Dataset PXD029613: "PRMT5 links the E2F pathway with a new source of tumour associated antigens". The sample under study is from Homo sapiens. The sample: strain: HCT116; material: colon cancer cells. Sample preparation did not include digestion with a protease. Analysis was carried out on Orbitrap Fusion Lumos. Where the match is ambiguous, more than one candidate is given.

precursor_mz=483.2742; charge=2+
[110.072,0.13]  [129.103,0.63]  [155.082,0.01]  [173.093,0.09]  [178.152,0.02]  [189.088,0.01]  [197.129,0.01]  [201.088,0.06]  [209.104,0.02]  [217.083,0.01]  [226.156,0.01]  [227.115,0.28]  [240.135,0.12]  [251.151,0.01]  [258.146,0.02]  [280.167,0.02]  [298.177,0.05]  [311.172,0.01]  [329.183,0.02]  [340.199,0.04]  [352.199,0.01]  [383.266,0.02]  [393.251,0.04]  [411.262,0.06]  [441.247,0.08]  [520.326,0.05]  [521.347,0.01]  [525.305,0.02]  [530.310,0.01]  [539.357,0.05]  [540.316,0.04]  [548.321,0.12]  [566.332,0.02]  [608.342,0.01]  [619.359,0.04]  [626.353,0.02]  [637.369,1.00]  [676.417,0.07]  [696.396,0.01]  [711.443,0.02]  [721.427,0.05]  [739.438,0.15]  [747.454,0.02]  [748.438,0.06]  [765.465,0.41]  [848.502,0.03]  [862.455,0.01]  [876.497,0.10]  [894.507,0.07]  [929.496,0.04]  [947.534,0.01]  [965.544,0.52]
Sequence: AEKPVTIHA
P(correct): 0.99
Not ruled out: n/a
Chemical formula: C43H72N12O13 | Calculated mass: 964.5342 Da | Share of listed intensity explained: 78% | Bonds covered: 8 of 8 | Species: Homo sapiens
Marked peaks:
227.115,y2
340.199,y3
441.247,y4
540.316,y5
637.369,y6
765.465,y7
894.507,y8
201.088,b2
329.183,b3
525.305,b5
626.353,b6
739.438,b7
876.497,b8
209.104,y2-H2O
619.359,y6-H2O
747.454,y7-H2O
748.438,y7-NH3
311.172,b3-H2O
608.342,b6-H2O
721.427,b7-H2O
173.093,a2
711.443,a7
848.502,a8
965.544,precursor
197.129,int. PV
226.156,int. KP
240.135,int. EK-H2O
251.151,int. IH
258.146,int. EK
280.167,int. PVT-H2O
298.177,int. PVT
352.199,int. TIH
411.262,int. PVTI
548.321,int. PVTIH
110.072,imm. H